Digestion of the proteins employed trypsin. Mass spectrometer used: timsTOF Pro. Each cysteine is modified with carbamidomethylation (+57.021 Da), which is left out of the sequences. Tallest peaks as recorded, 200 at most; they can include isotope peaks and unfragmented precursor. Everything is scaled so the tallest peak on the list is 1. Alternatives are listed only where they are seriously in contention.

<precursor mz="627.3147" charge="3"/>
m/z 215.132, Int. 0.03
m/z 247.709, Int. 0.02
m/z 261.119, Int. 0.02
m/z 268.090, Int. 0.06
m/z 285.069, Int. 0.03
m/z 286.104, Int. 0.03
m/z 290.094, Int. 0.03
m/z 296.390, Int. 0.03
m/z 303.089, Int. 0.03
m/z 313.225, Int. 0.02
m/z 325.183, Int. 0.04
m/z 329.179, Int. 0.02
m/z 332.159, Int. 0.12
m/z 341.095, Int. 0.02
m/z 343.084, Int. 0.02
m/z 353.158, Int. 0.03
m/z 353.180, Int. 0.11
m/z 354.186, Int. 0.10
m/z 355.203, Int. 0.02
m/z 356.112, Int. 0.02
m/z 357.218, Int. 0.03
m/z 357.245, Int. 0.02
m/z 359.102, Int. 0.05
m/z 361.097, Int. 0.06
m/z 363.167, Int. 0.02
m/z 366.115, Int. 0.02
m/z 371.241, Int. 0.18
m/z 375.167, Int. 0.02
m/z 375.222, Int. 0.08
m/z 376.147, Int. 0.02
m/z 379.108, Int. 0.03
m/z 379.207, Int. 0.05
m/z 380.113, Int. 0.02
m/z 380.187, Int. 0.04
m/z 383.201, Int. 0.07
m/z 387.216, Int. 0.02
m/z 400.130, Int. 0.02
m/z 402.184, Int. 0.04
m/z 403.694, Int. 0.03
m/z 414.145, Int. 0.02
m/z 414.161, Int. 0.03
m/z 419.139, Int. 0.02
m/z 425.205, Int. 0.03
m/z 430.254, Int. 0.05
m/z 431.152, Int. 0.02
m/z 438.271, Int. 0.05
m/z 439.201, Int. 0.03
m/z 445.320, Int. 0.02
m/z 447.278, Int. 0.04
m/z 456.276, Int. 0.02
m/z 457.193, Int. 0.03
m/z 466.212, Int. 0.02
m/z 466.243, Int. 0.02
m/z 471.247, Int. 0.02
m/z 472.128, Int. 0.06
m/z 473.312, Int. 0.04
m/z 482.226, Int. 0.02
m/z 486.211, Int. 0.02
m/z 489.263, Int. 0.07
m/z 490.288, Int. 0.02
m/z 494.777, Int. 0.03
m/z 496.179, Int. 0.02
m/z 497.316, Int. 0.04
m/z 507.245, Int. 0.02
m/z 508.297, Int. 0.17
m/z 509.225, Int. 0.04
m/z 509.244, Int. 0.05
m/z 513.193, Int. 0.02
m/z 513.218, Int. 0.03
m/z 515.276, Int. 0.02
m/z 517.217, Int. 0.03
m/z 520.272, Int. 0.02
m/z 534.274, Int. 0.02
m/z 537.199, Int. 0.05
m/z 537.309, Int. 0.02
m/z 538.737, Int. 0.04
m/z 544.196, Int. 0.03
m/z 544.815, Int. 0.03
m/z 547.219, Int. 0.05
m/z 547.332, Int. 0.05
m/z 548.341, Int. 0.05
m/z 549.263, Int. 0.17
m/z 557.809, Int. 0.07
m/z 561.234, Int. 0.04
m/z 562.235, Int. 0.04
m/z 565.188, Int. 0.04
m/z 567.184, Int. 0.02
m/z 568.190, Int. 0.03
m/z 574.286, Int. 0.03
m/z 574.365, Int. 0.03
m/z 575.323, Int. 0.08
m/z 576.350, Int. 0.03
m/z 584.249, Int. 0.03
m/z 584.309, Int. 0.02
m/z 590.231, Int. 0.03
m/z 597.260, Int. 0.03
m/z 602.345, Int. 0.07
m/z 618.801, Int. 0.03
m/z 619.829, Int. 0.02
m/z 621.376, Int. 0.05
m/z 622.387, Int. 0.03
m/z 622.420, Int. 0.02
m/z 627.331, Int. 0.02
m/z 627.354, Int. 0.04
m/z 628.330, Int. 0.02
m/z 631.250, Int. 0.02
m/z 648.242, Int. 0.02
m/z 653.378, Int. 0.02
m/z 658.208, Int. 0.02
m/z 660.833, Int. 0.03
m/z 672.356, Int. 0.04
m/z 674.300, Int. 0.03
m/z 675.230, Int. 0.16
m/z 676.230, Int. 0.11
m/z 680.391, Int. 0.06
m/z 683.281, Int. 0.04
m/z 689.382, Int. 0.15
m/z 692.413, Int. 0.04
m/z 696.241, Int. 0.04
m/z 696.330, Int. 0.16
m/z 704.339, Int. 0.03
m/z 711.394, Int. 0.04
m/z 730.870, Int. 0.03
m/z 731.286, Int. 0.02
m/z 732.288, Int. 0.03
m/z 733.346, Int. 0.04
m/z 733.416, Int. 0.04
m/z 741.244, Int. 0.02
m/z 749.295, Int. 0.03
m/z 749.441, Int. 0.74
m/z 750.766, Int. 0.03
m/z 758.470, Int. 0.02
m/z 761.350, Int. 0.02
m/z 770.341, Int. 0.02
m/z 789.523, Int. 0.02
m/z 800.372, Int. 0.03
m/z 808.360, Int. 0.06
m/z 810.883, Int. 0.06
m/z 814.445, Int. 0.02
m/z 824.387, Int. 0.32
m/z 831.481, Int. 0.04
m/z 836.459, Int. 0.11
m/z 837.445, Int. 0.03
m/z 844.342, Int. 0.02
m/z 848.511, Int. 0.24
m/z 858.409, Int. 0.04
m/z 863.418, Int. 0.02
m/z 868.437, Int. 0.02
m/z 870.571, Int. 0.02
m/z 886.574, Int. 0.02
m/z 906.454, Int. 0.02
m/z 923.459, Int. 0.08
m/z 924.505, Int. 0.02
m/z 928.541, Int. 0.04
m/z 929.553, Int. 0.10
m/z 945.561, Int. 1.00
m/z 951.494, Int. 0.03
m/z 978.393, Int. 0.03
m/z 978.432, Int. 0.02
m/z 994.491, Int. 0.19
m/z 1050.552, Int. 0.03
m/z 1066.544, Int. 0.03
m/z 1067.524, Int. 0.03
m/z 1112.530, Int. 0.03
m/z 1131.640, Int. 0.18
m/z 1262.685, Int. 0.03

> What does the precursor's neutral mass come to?
1878.922 Da, which is the difference m/z − 1.00728 multiplied by 3.

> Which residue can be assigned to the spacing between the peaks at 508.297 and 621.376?
Gap of 113.079 observed, consistent with residue mass 113.084 for leucine or isoleucine (L/I).

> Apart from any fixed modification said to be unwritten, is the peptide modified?
No reportable modification.

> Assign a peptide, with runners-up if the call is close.
ELQCSMWPVGALHPVR
Posterior probability: 0.99

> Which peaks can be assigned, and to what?
371.241 = y3+; 508.297 = y4+; 621.376 = y5+; 692.413 = y6+; 749.441 = y7+; 375.222 = y7++; 848.511 = y8+; 945.561 = y9+; 1131.640 = y10+; 1262.685 = y11+; 749.295 = b6+; 490.288 = y4-H2O+; 831.481 = y8-NH3+; 928.541 = y9-NH3+; 557.809 = y10-NH3++; 810.883 = y14-NH3++; 353.180 = b3-H2O+; 513.218 = b4-H2O+; 731.286 = b6-H2O+; 361.097 = CSM-H2O internal; 379.108 = CSM internal; 379.207 = GALH internal; 438.271 = PVGAL internal; 565.188 = CSMW internal

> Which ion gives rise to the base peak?
That's y9+ at m/z 945.561, in other words the last 9 residues (PVGALHPVR), charge 1+.

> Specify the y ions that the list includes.
y3, y4, y5, y6, y7, y8, y9, y10 and y11.

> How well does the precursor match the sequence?
The theoretical m/z is 627.3150, which gives an error of -0.5 ppm.

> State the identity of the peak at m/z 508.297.
The peak at m/z 508.297 belongs to y4+, i.e. the last 4 residues (HPVR), charge 1+.